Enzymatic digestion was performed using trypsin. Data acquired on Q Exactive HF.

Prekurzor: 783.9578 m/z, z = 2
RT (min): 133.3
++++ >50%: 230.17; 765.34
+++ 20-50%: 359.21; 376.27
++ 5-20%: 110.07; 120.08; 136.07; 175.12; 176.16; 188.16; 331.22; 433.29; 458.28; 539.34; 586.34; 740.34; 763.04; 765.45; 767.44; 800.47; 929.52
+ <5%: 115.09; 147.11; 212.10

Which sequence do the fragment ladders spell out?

Given a precursor m/z of 783.9578 and a charge of 2+, the neutral mass equals 1565.901 Da.

The y series goes from the C-terminus, and its starting value is water plus a proton (19.018):
y1 376.27: +357.25 = K(+229.16)
y2 539.34: +163.07 = Y
y4 767.44: +228.10 = a gap that could be D + L/I, or E + V, or M + P, or N + N
MH+ - last y ion: 799.47 = a stretch that the mass alone does not identify

Beginning at a proton (1.007), read the b ions from the N-terminus:
b1 359.21: +358.20 = E with the terminal +229.16
b2 458.28: +99.07 = V
b3 586.34: +128.06 = Q
b5 800.47: +214.13 = a gap that could be L/I + T
b6 929.52: +129.05 = E
The whole peptide (MH+ - H2O) lies 619.38 above the last b ion, matching a stretch that the mass alone does not identify

Across the two ladders, b 929.52 to the complement of y 539.34: 99.06 = V

Together the steps give (tmt)-EVQ<gap 214.13>EVYK(tmt), with each open stretch written as its mass.

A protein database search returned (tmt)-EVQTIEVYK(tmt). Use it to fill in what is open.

The gap of 214.13 is TI, calculated 214.132.
The whole peptide comes to 1565.907 Da, against 1565.901 measured.

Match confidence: almost certain
Interpreted peaks: 136.07 = imm Y, 230.17 = whole tag, 331.22 = a(1), 359.21 = b(1), 376.27 = y(1), 458.28 = b(2), 539.34 = y(2), 586.34 = b(3), 767.44 = y(4), 800.47 = b(5), 929.52 = b(6)